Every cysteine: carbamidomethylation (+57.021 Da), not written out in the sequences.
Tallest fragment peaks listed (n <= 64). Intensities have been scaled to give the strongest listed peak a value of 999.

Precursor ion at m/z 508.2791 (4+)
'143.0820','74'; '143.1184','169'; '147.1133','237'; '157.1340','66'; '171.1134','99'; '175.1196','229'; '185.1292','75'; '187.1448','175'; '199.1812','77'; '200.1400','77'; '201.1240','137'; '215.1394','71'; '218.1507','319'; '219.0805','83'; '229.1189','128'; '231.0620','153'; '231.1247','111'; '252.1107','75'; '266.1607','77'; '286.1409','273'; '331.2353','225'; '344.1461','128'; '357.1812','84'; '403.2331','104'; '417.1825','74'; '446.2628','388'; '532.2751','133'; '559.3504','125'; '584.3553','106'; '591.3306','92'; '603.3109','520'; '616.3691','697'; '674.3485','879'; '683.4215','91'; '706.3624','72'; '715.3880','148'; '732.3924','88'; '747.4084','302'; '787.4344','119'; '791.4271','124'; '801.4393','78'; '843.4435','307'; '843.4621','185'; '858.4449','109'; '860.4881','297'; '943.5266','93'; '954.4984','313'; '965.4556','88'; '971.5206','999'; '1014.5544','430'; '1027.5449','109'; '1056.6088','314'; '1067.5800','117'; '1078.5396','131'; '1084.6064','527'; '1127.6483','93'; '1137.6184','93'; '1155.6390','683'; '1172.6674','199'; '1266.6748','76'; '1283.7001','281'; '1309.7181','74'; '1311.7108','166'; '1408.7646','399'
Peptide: KHNLVNHQLAQMGLDLAK - 0.99
Modified residues: none
Chemical formula: C88H148N28O25S
Monoisotopic mass: 2029.0891 Da
Explained intensity: 55%
Cleavages seen: 12 of 17
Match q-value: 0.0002
Ion assignments: 971.5206 = b8, 616.3691 = y6, 1155.6390 = b10, 1084.6064 = b9, 446.2628 = y4, 218.1507 = y2, 1056.6088 = a9, 954.4984 = b8-17, 747.4084 = y7, 1283.7001 = b11, 286.1409 = internal GLD, 147.1133 = y1, 331.2353 = y3, 843.4621 = b7, 143.1184 = internal GL-28, 201.1240 = y2-17, 229.1189 = internal LD, 559.3504 = y5, 1067.5800 = b9-17, 858.4449 = y8-17, 171.1134 = internal GL, 943.5266 = a8, 1127.6483 = a10, 266.1607 = b2, 200.1400 = y2-18, 1266.6748 = b11-17, 252.1107 = internal HN, 185.1292 = internal LA, 417.1825 = internal MGLD, 157.1340 = internal LA-28

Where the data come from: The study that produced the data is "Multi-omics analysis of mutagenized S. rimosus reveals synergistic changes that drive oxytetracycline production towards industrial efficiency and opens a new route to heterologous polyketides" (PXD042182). The sample was prepared from Streptomyces rimosus subsp. rimosus. Proteolytic enzyme: trypsin. What were the spectra measured on? Q Exactive HF. Peaks come from MaxQuant's processed lists, in which most multiply charged fragments are given as 1+.